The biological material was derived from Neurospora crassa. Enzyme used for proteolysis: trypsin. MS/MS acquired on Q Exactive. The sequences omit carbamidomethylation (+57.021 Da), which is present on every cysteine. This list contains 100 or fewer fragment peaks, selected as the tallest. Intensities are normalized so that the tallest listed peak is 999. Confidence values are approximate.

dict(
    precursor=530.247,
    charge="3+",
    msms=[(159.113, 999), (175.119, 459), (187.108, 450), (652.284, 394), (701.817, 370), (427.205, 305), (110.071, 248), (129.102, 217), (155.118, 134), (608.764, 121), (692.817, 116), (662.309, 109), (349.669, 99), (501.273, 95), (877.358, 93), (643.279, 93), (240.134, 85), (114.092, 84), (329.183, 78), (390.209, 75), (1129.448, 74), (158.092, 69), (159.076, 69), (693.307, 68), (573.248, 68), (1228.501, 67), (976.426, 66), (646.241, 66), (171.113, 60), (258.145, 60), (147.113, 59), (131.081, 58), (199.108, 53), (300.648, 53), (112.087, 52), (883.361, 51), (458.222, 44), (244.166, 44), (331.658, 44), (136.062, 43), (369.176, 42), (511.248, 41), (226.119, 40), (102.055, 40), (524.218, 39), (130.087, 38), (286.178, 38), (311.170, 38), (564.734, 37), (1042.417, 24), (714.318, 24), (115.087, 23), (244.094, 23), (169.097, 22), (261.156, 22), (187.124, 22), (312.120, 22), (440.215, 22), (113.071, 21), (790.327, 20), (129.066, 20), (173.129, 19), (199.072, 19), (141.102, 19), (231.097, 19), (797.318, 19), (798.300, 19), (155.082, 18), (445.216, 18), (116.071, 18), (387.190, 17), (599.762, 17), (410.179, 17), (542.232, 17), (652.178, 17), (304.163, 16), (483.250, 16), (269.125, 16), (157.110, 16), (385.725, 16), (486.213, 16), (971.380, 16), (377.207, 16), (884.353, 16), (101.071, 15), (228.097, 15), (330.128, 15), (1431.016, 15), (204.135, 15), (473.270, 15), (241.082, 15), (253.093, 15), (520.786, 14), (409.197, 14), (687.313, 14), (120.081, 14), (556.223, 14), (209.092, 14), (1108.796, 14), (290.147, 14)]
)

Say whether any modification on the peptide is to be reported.
None.

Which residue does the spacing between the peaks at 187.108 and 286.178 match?
It works out to 99.070, which fits valine (V) (residue mass 99.068).

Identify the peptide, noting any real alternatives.
  SVVSASSASDRDHDR [99%]

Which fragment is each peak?
159.113 -> a2; 175.119 -> y1; 187.108 -> b2; 652.284 -> y12++; 701.817 -> y13++; 427.205 -> y3; 110.071 -> Imm-H; 608.764 -> y11++; 692.817 -> y13-H2O++; 349.669 -> y5++; 643.279 -> y12-H2O++; 240.134 -> int VSA-H2O; 158.092 -> y1-NH3; 159.076 -> int SA; 693.307 -> y13-NH3++; 573.248 -> y10++; 258.145 -> int VSA; 131.081 -> int SA-CO; 112.087 -> Imm-R-NH3; 883.361 -> y7-NH3; 524.218 -> y4-H2O; 286.178 -> b3; 564.734 -> y10-NH3++; 169.097 -> b2-H2O; 599.762 -> y11-H2O++; 410.179 -> y3-NH3; 542.232 -> y4; 157.110 -> y1-H2O; 486.213 -> y8++; 253.093 -> int DH; 409.197 -> y3-H2O; 290.147 -> y2